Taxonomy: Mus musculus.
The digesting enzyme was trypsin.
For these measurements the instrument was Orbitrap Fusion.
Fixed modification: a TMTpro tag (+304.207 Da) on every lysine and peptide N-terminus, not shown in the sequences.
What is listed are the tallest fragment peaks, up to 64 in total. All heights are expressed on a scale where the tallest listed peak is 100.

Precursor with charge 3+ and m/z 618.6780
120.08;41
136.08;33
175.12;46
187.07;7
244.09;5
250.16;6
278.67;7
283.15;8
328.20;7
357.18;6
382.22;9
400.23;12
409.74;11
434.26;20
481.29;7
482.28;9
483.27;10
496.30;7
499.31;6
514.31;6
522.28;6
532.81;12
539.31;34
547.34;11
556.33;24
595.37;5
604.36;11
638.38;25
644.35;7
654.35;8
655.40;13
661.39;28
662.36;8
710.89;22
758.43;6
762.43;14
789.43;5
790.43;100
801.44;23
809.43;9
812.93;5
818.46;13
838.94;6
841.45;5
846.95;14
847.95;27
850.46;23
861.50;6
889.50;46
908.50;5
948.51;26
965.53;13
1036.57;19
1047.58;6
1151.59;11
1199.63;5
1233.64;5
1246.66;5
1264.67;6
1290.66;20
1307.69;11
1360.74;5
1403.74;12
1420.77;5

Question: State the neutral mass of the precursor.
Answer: The neutral mass is 1853.012 Da, from (m/z − 1.00728) × 3.

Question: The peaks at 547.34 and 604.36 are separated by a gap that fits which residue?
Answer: A gap of 57.02 fits glycine (G), residue mass 57.02.

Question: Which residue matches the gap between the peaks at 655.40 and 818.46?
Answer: A gap of 163.06 fits tyrosine (Y), residue mass 163.06.

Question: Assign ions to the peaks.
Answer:
* 175.12 = y1
* 499.31 = y4
* 250.16 = y4^2
* 556.33 = y5
* 278.67 = y5^2
* 655.40 = y6
* 328.20 = y6^2
* 818.46 = y7
* 409.74 = y7^2
* 965.53 = y8
* 483.27 = y8^2
* 532.81 = y9^2
* 1307.69 = y12
* 654.35 = y12^2
* 1420.77 = y13
* 710.89 = y13^2
* 434.26 = b1
* 547.34 = b2
* 604.36 = b3
* 661.39 = b4
* 790.43 = b5
* 889.50 = b6
* 1036.57 = b7
* 1199.63 = b8
* 482.28 = y4-NH3
* 539.31 = y5-NH3
* 638.38 = y6-NH3
* 801.44 = y7-NH3
* 948.51 = y8-NH3
* 1047.58 = y9-NH3
* 1233.64 = y11-NH3
* 1290.66 = y12-NH3
* 1403.74 = y13-NH3
* 762.43 = a5
* 861.50 = a6
* 187.07 = internal GE
* 244.09 = internal GGE
* 357.18 = internal LGGE
* 382.22 = internal GPAR
* 120.08 = imm(F)
* 136.08 = imm(Y)

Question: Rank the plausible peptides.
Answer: ELGGEVFYVGPARR (99%)

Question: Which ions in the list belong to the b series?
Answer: b1, b2, b3, b4, b5, b6, b7 and b8.